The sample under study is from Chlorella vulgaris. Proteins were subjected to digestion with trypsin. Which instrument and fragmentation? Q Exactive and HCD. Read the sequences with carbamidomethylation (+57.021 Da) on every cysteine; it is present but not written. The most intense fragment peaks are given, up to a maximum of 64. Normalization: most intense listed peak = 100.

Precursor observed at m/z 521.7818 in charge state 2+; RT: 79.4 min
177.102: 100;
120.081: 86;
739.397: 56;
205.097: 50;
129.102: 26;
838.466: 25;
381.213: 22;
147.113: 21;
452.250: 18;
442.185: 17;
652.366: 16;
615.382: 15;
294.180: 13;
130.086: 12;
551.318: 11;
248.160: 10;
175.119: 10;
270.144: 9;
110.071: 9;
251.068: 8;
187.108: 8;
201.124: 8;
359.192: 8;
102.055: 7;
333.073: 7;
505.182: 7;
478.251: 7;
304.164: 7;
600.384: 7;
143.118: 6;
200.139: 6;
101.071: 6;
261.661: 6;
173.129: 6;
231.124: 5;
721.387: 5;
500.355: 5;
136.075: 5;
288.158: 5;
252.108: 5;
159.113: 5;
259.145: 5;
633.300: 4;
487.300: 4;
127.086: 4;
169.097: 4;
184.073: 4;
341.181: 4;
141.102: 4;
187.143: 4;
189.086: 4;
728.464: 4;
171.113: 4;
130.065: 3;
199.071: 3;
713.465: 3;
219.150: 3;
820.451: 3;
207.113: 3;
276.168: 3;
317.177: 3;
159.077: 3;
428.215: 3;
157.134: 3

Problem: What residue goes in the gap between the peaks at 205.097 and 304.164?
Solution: The interval measures 99.067 and matches valine (V), residue mass 99.068.

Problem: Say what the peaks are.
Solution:
147.113 → y1+ +K
294.180 → y2+ +F
381.213 → y3+ +S
452.250 → y4+ +A
551.318 → y5+ +V
652.366 → y6+ +T
739.397 → y7+ +S
838.466 → y8+ +V
205.097 → b2+ +GF
304.164 → b3+ +V
129.102 → y1-H2O+
130.086 → y1-NH3+
276.168 → y2-H2O+
721.387 → y7-H2O+
820.451 → y8-H2O+
177.102 → a2+
143.118 → int(VA-CO)
159.077 → int(AS)
159.113 → int(VS-CO)
169.097 → int(VS-H2O)
171.113 → int(VA)
173.129 → int(TV-CO)
187.108 → int(VS)
189.086 → int(ST)
201.124 → int(TV)
270.144 → int(VST-H2O)
288.158 → int(VST)
359.192 → int(STVA)
120.081 → imm F

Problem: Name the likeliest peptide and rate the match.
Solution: GFVSTVASFK
Confidence: 99%